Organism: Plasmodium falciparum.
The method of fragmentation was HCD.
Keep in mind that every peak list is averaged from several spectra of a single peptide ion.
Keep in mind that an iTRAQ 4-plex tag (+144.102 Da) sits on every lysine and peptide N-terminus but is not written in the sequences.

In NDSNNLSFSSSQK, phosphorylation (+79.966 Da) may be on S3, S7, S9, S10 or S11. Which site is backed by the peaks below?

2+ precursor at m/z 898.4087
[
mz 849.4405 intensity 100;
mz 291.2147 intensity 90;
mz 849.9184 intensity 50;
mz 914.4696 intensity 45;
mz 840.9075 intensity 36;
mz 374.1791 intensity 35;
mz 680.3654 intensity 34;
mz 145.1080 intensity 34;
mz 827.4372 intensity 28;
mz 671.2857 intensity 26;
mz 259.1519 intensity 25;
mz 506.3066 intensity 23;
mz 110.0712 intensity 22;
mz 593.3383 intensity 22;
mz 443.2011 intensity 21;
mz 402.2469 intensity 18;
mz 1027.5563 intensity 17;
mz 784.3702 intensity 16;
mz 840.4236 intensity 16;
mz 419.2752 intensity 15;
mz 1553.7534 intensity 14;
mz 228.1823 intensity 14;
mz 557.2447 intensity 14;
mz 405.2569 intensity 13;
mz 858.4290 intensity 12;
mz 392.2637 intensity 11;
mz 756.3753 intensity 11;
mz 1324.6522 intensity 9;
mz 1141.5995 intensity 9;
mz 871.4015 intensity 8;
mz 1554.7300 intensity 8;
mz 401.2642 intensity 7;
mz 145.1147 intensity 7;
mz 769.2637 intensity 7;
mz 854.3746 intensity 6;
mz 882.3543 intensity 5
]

S3 carries the modification: NDS(ph)NNLSFSSSQK. Putting the modification on S3 matches y7 at 914.4696, y8 at 1027.5563 and y9 at 1141.5995; putting it on S7 does not. S3 accounts for y5 at 680.3654, y6 at 827.4372 and y7 at 914.4696, which S9 cannot do. The ion evidence from y5 at 680.3654, y6 at 827.4372 and y7 at 914.4696 matches a modified S3 and not a modification on S10.

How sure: secure
Fragment ions: 145.1080 -> whole tag; 259.1519 -> b1; 291.2147 -> y1; 374.1791 -> b2; 401.2642 -> y2-H2O; 402.2469 -> y2-NH3; 419.2752 -> y2; 443.2011 -> b3-H3PO4; 506.3066 -> y3; 557.2447 -> b4-H3PO4; 593.3383 -> y4; 671.2857 -> b5-H3PO4; 680.3654 -> y5; 769.2637 -> b5; 784.3702 -> b6-H3PO4; 827.4372 -> y6; 871.4015 -> b7-H3PO4; 882.3543 -> b6; 914.4696 -> y7; 1027.5563 -> y8; 1141.5995 -> y9; 1324.6522 -> y11-H3PO4